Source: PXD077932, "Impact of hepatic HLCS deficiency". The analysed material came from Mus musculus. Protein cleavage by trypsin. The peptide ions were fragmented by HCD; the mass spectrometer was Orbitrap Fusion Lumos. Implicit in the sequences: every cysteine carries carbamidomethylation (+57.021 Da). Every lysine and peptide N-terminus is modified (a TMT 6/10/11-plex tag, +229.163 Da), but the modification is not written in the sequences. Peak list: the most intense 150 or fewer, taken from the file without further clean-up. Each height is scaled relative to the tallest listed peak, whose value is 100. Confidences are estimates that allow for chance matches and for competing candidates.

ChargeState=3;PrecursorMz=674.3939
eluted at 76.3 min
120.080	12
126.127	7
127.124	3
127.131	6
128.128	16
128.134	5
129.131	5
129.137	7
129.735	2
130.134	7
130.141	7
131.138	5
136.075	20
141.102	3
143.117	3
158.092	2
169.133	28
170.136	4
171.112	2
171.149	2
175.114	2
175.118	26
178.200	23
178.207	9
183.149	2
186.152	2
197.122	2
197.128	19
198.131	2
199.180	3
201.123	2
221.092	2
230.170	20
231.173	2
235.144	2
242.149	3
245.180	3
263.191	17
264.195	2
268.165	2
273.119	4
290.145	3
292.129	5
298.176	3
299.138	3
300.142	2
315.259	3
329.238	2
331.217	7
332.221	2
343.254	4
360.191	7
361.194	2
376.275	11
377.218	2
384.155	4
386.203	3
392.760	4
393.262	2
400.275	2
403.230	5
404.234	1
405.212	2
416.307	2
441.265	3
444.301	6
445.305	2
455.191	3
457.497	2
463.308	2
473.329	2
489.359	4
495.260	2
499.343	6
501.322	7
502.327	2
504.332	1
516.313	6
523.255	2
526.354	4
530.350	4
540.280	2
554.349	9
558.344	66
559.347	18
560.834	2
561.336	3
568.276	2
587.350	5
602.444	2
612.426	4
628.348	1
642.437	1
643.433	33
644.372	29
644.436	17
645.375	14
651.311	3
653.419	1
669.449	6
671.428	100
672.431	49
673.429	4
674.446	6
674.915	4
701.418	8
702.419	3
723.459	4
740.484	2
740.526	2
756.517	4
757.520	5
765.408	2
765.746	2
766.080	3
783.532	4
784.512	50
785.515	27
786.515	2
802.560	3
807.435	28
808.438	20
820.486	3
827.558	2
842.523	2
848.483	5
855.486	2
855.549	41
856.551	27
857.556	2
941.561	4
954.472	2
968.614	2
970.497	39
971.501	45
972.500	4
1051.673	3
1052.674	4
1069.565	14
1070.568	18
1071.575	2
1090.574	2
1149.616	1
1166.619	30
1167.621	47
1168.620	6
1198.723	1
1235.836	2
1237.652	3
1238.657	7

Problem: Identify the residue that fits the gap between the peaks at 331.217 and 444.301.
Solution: The peaks are 113.084 apart, matching leucine or isoleucine (L/I) with residue mass 113.084.

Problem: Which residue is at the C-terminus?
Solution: Arginine [R].

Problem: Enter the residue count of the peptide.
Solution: 17 amino acid residues.

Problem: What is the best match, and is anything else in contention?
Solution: TLGGILAPVYYGALIDR
Certainty: very strong
Alternative assignments: none in contention

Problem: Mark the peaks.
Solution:
mz,ion
126.127,tag reporter
127.124,tag reporter
127.131,tag reporter
128.128,tag reporter
128.134,tag reporter
129.131,tag reporter
129.137,tag reporter
130.134,tag reporter
130.141,tag reporter
131.138,tag reporter
136.075,imm Y
143.117,internal LG-CO
158.092,y1-NH3
169.133,internal PV-CO
170.136,internal PV-CO M+1
171.112,internal LG
175.118,y1
197.128,internal PV
198.131,internal PV M+1
221.092,internal YG
230.170,tag ion
231.173,tag ion M+1
242.149,internal GAL
268.165,internal APV
273.119,y2-NH3
290.145,y2
292.129,internal YGA
331.217,b1
332.221,b1 M+1
360.191,internal PVY
361.194,internal PVY M+1
384.155,internal YYG
386.203,y3-NH3
403.230,y3
404.234,y3 M+1
405.212,internal YGAL
416.307,a2
444.301,b2
445.305,b2 M+1
455.191,internal YYGA
473.329,a3
501.322,b3
502.327,b3 M+1
516.313,y4
523.255,internal PVYY
530.350,a4
558.344,b4
559.347,b4 M+1
587.350,y5
643.433,a5
644.372,y6
644.436,a5 M+1
645.375,y6 M+1
651.311,internal PVYYGA
653.419,b5-H2O
671.428,b5
672.431,b5 M+1
673.429,b5 M+2
756.517,a6
784.512,b6
785.515,b6 M+1
786.515,b6 M+2
807.435,y7
808.438,y7 M+1
827.558,a7
855.549,b7
856.551,b7 M+1
857.556,b7 M+2
970.497,y8
971.501,y8 M+1
972.500,y8 M+2
1051.673,b9
1052.674,b9 M+1
1069.565,y9
1070.568,y9 M+1
1071.575,y9 M+2
1166.619,y10
1237.652,y11

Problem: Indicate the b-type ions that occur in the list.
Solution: b1, b2, b3, b4, b5, b6, b7 and b9.

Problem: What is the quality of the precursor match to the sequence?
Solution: The computed m/z is 674.3926; the error is therefore +1.9 ppm.